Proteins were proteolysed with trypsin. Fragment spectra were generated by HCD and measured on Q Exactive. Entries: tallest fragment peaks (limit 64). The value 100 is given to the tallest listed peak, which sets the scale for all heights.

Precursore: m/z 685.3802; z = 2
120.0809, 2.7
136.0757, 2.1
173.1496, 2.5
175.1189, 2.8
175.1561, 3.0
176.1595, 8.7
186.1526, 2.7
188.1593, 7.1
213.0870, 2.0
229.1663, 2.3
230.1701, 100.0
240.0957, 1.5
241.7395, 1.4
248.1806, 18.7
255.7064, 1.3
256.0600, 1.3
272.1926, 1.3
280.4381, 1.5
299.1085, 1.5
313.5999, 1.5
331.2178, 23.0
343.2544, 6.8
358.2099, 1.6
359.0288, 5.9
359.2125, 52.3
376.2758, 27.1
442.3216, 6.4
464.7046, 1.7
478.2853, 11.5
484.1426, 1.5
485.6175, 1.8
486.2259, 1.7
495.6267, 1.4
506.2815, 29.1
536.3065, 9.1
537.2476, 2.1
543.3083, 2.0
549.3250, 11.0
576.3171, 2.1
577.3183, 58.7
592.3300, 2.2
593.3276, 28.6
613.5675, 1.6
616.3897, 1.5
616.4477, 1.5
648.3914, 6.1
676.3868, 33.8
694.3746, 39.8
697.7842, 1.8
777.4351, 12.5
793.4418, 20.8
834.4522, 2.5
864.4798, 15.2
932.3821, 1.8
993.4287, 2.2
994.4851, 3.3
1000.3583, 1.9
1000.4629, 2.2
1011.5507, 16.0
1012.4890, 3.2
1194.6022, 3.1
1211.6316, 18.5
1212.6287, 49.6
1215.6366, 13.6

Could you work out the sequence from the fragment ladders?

Precursor at m/z 685.3802 and 2+, hence neutral mass 1368.746 Da.

Here is the y series, read from the C-terminus and starting from water plus a proton (19.018):
y1 376.2758: +357.2580 = K(+229.16)
y2 536.3065: +160.0307 = C(+57.02)
y3 593.3276: +57.0211 = G
y4 694.3746: +101.0470 = T
y5 793.4418: +99.0672 = V
y6 864.4798: +71.0380 = A
y7 1011.5507: +147.0709 = F
MH+ minus the last y ion: 358.20 = E with the terminal +229.16

b ladder as read from the N-terminus, with a proton (1.007) as the base:
b1 359.2125: +358.2052 = E with the terminal +229.16
b2 506.2815: +147.0690 = F
b3 577.3183: +71.0368 = A
b4 676.3868: +99.0685 = V
b5 777.4351: +101.0483 = T
b6 834.4522: +57.0171 = G
b7 994.4851: +160.0329 = C(+57.02)
Between the last b ion and the whole peptide (MH+ - H2O): 357.26 = K(+229.16)

The peptide matched here is [TMT6plex]-EFAVTGC[Carbamidomethyl]K[TMT6plex]; its mass is calculated as 1368.748 Da.

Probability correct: 0.99
Matched peaks:
230.17,tag ion
577.32,b3
359.21,b1
694.37,y4
676.39,b4
506.28,b2
593.33,y3
376.28,y1
331.22,a1
793.44,y5
1011.55,y7
864.48,y6
777.44,b5
478.29,a2
549.33,a3
536.31,y2
648.39,a4
994.49,b7
120.08,immonium F
834.45,b6